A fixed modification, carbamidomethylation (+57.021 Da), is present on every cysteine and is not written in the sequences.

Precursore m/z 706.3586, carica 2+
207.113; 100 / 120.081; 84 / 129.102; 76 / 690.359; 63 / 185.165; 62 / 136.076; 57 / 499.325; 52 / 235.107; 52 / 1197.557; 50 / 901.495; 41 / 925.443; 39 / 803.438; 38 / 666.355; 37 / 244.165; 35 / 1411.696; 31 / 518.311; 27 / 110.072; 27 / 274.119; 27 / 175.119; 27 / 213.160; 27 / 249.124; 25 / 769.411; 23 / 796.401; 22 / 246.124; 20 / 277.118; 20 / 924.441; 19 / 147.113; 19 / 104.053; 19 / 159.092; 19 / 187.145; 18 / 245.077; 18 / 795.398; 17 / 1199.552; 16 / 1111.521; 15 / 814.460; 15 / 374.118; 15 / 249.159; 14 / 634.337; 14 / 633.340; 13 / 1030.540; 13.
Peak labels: 147.11 = y1+ | 499.33 = y5+ | 814.46 = y8+ | 901.50 = y9+ | 1030.54 = y10+ | 235.11 = b2+ | 129.10 = y1-H2O+ | 207.11 = a2+ | 120.08 = imm. F | 136.08 = imm. Y
Suggested sequence: AYFESSIDPALAK (0.99)
Modified residues: none | Formula: C65H98N14O21 | Monoisotopic mass: 1410.7031 Da | Precursor error: -0.3 ppm | Bonds covered: 6 of 12 | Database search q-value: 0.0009 | Residues the ladder does not order: A1-Y2, S6-D8, P9-A12

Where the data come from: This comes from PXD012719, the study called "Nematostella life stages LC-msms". Source species: Nematostella vectensis. Enzyme used for proteolysis: trypsin. Which instrument? Q Exactive. Note that fragments of known charge are reported as if singly charged.